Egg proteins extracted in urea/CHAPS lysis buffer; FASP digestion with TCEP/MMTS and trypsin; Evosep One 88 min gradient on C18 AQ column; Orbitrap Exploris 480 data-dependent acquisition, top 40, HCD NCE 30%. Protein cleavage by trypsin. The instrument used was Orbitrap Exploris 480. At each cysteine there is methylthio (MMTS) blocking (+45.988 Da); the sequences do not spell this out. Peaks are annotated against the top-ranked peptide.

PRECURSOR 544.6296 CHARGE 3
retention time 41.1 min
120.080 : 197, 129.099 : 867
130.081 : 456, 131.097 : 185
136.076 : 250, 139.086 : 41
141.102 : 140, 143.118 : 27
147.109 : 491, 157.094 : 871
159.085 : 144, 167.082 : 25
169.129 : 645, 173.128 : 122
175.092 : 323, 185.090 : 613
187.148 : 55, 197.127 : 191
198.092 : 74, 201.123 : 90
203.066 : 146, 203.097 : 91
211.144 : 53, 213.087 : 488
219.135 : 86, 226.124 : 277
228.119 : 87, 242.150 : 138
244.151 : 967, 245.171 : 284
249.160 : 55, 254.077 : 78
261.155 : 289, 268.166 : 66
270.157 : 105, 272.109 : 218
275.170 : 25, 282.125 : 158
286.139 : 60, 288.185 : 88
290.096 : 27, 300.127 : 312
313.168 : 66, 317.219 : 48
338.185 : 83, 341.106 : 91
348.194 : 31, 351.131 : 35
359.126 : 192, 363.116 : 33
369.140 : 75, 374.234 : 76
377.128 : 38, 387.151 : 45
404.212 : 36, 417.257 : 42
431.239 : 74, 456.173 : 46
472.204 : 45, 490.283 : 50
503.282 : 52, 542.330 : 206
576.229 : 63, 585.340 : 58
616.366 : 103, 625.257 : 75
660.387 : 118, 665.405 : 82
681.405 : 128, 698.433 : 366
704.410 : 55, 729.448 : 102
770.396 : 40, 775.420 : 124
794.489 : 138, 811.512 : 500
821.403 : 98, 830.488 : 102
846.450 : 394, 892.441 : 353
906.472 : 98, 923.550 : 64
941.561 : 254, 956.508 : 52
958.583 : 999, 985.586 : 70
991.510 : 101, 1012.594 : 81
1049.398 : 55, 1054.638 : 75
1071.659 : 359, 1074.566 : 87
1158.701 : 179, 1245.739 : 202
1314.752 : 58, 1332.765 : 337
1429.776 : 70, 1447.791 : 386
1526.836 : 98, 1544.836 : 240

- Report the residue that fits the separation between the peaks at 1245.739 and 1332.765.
  The gap is 87.026, which matches serine (S), residue mass 87.032.

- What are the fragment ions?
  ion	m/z
y3 +NKL	374.234
y7	811.512
y9 +FI	1071.659
y10 +S	1158.701
y11 +S	1245.739
y12 +S	1332.765
y13 +D	1447.791
y14 +P	1544.836
b2 +SP	185.090
b4 +DS	387.151
y7-NH3	794.489
y9-NH3	1054.638
y12-H2O	1314.752
y13-H2O	1429.776
y14-H2O	1526.836
b2-H2O	167.082
b4-H2O	369.140
b5-H2O	456.173
int(DSS)	290.096
int(DSSS)	377.128
int(FIR)	417.257
immonium F	120.080

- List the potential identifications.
  SPDSSSFIRPALNKL
Posterior probability: 98%

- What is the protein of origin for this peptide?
  Zona pellucida sperm-binding protein 3 (ZP3, A0AAD8CVB2, Acipenser oxyrinchus), residues 270 to 284.